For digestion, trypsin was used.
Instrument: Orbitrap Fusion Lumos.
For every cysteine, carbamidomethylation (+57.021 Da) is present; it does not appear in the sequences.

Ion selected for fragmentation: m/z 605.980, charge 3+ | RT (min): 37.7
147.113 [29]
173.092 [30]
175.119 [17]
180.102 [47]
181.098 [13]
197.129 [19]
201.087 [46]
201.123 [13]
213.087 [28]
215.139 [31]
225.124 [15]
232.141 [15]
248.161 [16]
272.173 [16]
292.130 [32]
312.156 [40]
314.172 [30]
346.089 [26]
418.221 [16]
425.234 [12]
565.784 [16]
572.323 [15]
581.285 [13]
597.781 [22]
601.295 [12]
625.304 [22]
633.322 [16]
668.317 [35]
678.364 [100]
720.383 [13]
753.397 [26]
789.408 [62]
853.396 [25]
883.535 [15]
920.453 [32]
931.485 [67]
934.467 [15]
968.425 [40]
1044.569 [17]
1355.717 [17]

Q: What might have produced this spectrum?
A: AELM(+15.99)PDVLPDRSEVTK 0.99

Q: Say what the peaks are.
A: 147.113 y1 | 248.161 y2 | 931.485 y8 | 1044.569 y9 | 572.323 y10++ | 1355.717 y12 | 678.364 y12++ | 201.087 b2 | 314.172 b3 | 173.092 a2 | 312.156 int(PDV)